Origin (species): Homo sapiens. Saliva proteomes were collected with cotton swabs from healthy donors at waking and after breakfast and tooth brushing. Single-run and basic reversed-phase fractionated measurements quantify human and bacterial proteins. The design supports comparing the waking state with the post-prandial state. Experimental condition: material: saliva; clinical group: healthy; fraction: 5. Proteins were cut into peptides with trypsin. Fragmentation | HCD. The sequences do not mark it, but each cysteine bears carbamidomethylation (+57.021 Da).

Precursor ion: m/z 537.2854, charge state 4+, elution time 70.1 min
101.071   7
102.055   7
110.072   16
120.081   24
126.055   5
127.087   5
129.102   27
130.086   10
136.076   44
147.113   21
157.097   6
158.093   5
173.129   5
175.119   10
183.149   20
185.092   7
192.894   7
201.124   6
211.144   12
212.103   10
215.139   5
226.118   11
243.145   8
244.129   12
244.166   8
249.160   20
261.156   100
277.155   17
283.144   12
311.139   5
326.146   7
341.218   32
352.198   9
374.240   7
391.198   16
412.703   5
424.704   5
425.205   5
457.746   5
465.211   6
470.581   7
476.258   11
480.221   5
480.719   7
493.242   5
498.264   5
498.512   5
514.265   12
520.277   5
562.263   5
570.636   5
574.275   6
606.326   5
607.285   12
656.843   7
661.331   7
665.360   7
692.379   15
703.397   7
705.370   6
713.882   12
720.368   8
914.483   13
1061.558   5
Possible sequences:
- [Carbamyl]-LPPSPNNPPKFPNPHQPPK (0.98)
Chemical formula: C99H148N28O26
Calculated mass: 2145.1120 Da
Precursor error: +0.2 ppm
Bond coverage: 8 of 18
Protein: Mucin-7 (MUC7, Q8TAX7)
Taxon: Homo sapiens
Precursor neutral mass: 2145.112 Da
Fragment matches:
y3: 341.22
a1: 129.10
Imm-F: 120.08
y1: 147.11
Imm-H: 110.07
y12++: 692.38
y8: 914.48
int PPSPNN: 607.29
y1-NH3: 130.09
y6++: 352.20
y2: 244.17
int PNN: 326.15
Imm-Q: 101.07
b12-NH3++: 656.84
b1: 157.10
int PNPHQ: 574.28
y18++++ isotope: 498.51
y8++: 457.75
y18++++: 498.26
y9: 1061.56
int PPSPN: 493.24